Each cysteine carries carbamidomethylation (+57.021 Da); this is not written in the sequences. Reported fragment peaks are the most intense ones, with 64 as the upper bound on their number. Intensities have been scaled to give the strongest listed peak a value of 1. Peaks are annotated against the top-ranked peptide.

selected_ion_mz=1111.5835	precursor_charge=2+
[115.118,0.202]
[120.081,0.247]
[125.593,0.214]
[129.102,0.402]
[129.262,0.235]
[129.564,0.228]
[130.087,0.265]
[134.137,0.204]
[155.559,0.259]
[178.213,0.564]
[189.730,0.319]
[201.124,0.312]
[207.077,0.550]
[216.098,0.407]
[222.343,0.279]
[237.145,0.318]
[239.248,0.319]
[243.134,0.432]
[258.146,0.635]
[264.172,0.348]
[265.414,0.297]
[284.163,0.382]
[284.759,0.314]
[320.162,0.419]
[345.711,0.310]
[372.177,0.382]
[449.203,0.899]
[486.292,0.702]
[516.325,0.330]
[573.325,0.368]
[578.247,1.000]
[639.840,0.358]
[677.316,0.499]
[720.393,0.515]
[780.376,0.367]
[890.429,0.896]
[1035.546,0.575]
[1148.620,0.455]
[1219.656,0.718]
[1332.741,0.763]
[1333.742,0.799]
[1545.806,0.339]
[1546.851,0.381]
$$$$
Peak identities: nothing assigned
Leading candidate: not identified
Precursor neutral mass: 2221.152 Da

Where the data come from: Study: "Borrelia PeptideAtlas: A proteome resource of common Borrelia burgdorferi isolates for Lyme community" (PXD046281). Sampled organism(s): Borreliella burgdorferi. The sample: run type: fraction series; strain: B31-5A4; extract: total proteome, high pH reversed-phase fractionation; fraction: fraction 4.